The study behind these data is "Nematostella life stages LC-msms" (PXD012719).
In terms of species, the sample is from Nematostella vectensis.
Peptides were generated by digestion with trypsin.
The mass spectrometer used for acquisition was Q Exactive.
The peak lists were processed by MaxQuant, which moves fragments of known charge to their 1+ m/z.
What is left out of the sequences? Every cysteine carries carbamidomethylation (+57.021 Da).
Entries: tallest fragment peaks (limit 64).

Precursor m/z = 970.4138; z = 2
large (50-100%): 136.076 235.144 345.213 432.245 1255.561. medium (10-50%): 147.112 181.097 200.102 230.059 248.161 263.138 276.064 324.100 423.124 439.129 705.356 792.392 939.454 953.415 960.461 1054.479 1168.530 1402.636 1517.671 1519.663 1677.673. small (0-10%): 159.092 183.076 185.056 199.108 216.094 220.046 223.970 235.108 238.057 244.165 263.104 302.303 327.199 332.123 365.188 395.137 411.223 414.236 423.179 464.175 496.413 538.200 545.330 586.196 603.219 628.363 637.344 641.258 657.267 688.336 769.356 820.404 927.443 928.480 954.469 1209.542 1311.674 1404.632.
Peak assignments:
136.076 imm Y
147.112 y1
181.097 int. PT-H2O
199.108 int. PT
235.108 int. FS
235.144 a2
248.161 y2
263.104 int. DF
263.138 b2
276.064 int. CD
324.100 int. YC
327.199 y3-H2O
345.213 y3
395.137 int. FSC
414.236 y4-H2O
432.245 y4
439.129 int. YCD
464.175 int. DFSN
538.200 b4
545.330 y5
586.196 int. YCDF
688.336 y6-NH3
705.356 y6
792.392 y7
939.454 y8
1054.479 y9
1168.530 y10
1255.561 y11
1402.636 y12
1517.671 y13
1677.673 y14
Rank 1: VYCDFSNDFSCISPTK
ID confidence: very high
Calculated monoisotopic mass: 1938.8128 Da